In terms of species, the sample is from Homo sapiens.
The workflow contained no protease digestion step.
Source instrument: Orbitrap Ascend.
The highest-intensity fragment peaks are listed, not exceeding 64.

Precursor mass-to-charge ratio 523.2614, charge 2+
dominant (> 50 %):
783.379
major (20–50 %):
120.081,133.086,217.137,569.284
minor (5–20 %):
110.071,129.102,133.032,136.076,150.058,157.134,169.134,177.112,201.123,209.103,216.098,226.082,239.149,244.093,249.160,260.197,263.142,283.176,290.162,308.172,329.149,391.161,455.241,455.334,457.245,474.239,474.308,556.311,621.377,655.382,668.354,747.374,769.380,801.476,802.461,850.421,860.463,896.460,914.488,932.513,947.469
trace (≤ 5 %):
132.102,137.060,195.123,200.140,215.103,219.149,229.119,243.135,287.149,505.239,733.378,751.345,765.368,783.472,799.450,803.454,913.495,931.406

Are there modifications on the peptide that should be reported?
No modifications to list.

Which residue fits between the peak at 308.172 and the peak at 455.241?
Observed difference: 147.069. Matching residue: phenylalanine (F). Residue mass: 147.068.

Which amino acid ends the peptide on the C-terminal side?
The residue is methionine (M).

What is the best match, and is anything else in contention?
HAVFNVDLM
Match probability: 99%

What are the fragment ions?
110.071: Imm-H
120.081: Imm-F
150.058: y1
201.123: int. DL-CO
209.103: b2
215.103: int. VD
229.119: int. DL
263.142: y2
290.162: b3-H2O
308.172: b3
455.241: b4
569.284: b5
668.354: b6
765.368: b7-H2O
783.379: b7
896.460: b8
Likely interfering peptide: NEFVVKFY, 2+, precursor 523.27. Ions: b2 244.093, y2 329.149, b3 391.161, y3 457.245, y4 556.311, y5 655.382